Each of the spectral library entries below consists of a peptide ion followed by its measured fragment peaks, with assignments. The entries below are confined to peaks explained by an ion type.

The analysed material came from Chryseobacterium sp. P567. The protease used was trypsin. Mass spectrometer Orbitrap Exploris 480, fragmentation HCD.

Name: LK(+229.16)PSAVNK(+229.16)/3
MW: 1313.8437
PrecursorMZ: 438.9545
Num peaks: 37
143.118 5 AV-CO internal
157.097 22 PS-CO internal
159.076 2 SA internal
167.081 20 PS-H2O internal
171.113 2 AV internal
185.092 24 PS internal
230.170 72 intact tag
238.119 25 PSA-H2O internal
256.129 24 PSA internal
295.197 2 y3^2
354.734 2 b5-H2O^2
355.197 5 PSAV internal
358.266 2 y1-H2O
359.248 3 y1-NH3
363.739 5 b5^2
376.276 27 y1
422.758 10 y6^2
443.354 5 a2
454.322 8 b2-NH3
455.318 3 K(+229.16)P internal
471.349 76 b2
472.309 2 y2-H2O
473.292 10 y2-NH3
490.318 100 y2
572.361 3 y3-NH3
589.387 43 y3
601.386 3 y7^2
613.388 4 K(+229.16)PSA internal
643.397 2 y4-NH3
655.433 4 b4
660.424 32 y4
698.476 4 a5
726.471 7 b5
729.444 4 y5-H2O
730.430 3 y5-NH3
747.456 37 y5
844.507 6 y6
ID confidence: 99%

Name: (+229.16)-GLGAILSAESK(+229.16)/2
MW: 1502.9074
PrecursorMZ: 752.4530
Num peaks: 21
230.170 100 intact tag
287.191 4 b1
372.280 3 a2
376.276 30 y1
400.277 4 b2
457.297 4 b3
463.308 6 y2
500.341 3 a4
528.335 10 b4
592.352 3 y3
641.417 8 b5
663.386 3 y4
743.450 9 prec-H2O^2
743.940 18 prec-NH3^2
750.420 8 y5
754.502 6 b6
841.534 3 b7
863.502 8 y6
976.583 3 y7
1041.612 4 b9
1104.644 4 y9
ID confidence: 90%

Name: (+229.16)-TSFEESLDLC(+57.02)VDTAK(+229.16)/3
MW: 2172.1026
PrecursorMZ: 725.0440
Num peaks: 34
120.081 11 imm F
133.043 31 imm C(cam)
173.128 8 SL-CO internal
201.123 18 SL internal
229.118 11 LD internal
230.170 50 intact tag
232.111 20 C(+57.02)V-CO internal
260.107 6 C(+57.02)V internal
274.122 7 LC(+57.02) internal
298.139 10 SLD-H2O internal
316.150 17 SLD internal
331.218 10 b1
375.133 9 C(+57.02)VD internal
376.276 84 y1
389.148 8 DLC(+57.02) internal
418.250 10 b2
447.313 46 y2
548.360 60 y3
565.318 23 b3
645.377 16 y4-H2O
663.387 100 y4
694.360 42 b4
744.444 9 y5-H2O
762.455 40 y5
795.407 7 a5
823.402 52 b5
882.437 5 a6
892.423 31 b6-H2O
910.434 44 b6
922.485 23 y6
1005.512 5 b7-H2O
1023.519 12 b7
1138.545 88 b8
1251.630 14 b9
ID confidence: 99%